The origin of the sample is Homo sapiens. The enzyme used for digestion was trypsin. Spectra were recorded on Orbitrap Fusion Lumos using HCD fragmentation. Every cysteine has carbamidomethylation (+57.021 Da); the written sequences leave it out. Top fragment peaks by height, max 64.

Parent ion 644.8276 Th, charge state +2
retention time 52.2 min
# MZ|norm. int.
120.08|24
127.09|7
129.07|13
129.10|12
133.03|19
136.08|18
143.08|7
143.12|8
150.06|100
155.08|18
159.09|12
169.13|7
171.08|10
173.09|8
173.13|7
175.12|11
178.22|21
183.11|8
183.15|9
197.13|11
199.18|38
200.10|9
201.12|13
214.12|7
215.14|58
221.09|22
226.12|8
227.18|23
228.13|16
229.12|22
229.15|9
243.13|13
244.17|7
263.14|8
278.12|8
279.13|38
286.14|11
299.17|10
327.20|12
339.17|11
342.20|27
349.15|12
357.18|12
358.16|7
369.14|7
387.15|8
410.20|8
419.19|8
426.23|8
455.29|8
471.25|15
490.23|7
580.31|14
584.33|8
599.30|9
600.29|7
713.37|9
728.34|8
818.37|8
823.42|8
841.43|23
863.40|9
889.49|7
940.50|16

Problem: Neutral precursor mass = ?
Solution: The m/z less the proton mass (1.00728), all multiplied by 2, is 1287.641 Da.

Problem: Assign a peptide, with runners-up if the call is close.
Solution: LDLLEEQVAGAM - high

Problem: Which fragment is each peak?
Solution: 150.06 y1+, 342.20 b3+, 841.43 b7+, 221.09 y2+, 229.12 b2+, 228.13 int VAG, 940.50 b8+, 471.25 int DLLE, 201.12 a2+, 349.15 y4+, 357.18 int EQV, 339.17 int EQV-H2O, 299.17 int QVA, 200.10 int AGA, 713.37 b6+, 823.42 b7-H2O+, 387.15 int EEQ, 455.29 b4+, 278.12 y3+, 584.33 b5+, 369.14 int EEQ-H2O

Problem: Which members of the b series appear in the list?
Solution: b2, b3, b4, b5, b6, b7 and b8.

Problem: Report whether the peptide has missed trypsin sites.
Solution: The peptide contains none.